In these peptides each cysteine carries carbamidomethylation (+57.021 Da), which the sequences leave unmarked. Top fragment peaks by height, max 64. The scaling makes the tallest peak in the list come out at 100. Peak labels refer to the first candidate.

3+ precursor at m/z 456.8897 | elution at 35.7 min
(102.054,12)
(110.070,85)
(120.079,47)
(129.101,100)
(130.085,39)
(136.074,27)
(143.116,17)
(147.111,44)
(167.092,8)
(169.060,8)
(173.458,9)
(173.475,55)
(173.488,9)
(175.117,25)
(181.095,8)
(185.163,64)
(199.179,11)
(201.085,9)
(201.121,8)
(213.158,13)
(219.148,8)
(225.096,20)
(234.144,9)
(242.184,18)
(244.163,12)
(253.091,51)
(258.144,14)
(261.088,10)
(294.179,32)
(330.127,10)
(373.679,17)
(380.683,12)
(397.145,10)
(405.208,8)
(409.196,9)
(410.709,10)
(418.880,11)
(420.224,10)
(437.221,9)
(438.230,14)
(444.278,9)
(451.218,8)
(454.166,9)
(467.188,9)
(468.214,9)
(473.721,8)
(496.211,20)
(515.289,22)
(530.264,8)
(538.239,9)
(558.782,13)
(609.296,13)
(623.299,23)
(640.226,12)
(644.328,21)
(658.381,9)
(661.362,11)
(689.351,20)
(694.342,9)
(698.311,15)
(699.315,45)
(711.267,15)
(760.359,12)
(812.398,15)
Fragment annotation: 147.11 = y1 +K; 294.18 = y2 +F; 623.30 = y5 +AEE; 760.36 = y6 +H; 380.68 = y6++; 437.22 = y7++ +L; 558.78 = y10++ +SGV; 253.09 = b2 +DH; 397.15 = b4 +SG; 496.21 = b5 +V; 609.30 = b6 +L; 373.68 = b7++ +H; 409.20 = b8++ +A; 473.72 = b9++ +E; 538.24 = b10++ +E; 129.10 = y1-H2O; 130.09 = y1-NH3; 405.21 = y3-H2O; 225.10 = a2; 468.21 = a5; 330.13 = int(AEE); 467.19 = int(HAEE); 102.05 = immonium E; 110.07 = immonium H; 120.08 = immonium F
Candidates: {"DHSGVLHAEEFK": 0.99}
Mods: none
Molecular formula: C60H89N17O20
Theoretical neutral mass: 1367.6470 Da
Precursor mass error: +0.2 ppm
Bond coverage: 9 of 11
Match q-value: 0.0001
Source protein: Alpha-actinin-4 (H4Q32_013413, A0ABQ8M0S2)

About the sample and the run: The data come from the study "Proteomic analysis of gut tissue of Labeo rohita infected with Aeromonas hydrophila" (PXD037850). The origin of the sample is Labeo rohita. Conditions of this sample: material: intestine tissue; treatment: vehicle (PBS injection); time: 48 hours post infection. The digest was prepared with trypsin. Instrument = Orbitrap Fusion; fragmentation = HCD.